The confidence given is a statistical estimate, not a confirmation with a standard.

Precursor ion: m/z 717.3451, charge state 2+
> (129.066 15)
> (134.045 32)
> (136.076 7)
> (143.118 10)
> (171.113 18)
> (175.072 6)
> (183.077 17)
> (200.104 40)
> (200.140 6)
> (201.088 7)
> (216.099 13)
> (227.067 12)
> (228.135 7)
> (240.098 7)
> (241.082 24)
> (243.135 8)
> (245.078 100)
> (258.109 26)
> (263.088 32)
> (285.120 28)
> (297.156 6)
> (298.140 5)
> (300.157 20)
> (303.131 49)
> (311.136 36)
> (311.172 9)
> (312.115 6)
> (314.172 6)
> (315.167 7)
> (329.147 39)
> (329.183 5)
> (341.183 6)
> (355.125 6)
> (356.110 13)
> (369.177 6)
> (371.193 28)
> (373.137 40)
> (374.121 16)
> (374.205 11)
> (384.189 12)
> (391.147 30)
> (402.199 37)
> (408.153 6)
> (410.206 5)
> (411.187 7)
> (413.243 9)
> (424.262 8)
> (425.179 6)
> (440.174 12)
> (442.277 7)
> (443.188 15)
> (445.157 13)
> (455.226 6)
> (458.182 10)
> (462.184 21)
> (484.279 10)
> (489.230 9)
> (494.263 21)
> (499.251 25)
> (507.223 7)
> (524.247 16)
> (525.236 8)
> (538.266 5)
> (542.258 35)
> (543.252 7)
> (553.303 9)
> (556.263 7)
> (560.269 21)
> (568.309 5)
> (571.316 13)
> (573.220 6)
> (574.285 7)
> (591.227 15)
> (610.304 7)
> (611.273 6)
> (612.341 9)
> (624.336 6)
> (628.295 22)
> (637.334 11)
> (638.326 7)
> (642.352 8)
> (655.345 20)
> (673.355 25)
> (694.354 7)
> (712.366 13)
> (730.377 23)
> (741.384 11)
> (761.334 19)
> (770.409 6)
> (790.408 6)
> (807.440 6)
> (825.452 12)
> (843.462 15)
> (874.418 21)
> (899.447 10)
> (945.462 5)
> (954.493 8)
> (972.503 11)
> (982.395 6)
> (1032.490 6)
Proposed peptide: SSQVSALGLEAQED [99%]
Modifications: none
Precursor mass error: +5.2 ppm
Matched intensity: 69%
Cleavages seen: 12 of 13
Residues the ladder does not order: none
What each peak is:
* 134.045 = y1
* 143.118 = internal LG-CO
* 171.113 = internal LG
* 175.072 = b2
* 183.077 = internal EA-H2O
* 200.104 = internal AQ
* 200.140 = internal QV-CO
* 201.088 = internal EA
* 216.099 = internal SQ
* 228.135 = internal QV
* 240.098 = internal QE-H2O
* 243.135 = internal LE
* 245.078 = y2-H2O
* 258.109 = internal QE
* 263.088 = y2
* 285.120 = b3-H2O
* 297.156 = internal SQV-H2O
* 300.157 = internal GLE
* 303.131 = b3
* 311.136 = internal EAQ-H2O
* 314.172 = internal LEA
* 315.167 = internal SQV
* 329.147 = internal EAQ
* 329.183 = internal SALG
* 371.193 = internal GLEA
* 373.137 = y3-H2O
* 374.121 = y3-NH3
* 374.205 = a4
* 384.189 = b4-H2O
* 391.147 = y3
* 402.199 = b4
* 413.243 = internal LGLE
* 445.157 = y4-NH3
* 462.184 = y4
* 489.230 = b5
* 542.258 = b6-H2O
* 560.269 = b6
* 573.220 = y5-H2O
* 591.227 = y5
* 655.345 = b7-H2O
* 673.355 = b7
* 712.366 = b8-H2O
* 730.377 = b8
* 761.334 = y7
* 825.452 = b9-H2O
* 843.462 = b9
* 874.418 = y8
* 945.462 = y9
* 954.493 = b10-H2O
* 972.503 = b10
* 1032.490 = y10

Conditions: The sample was prepared from Homo sapiens. The fragments were produced by HCD.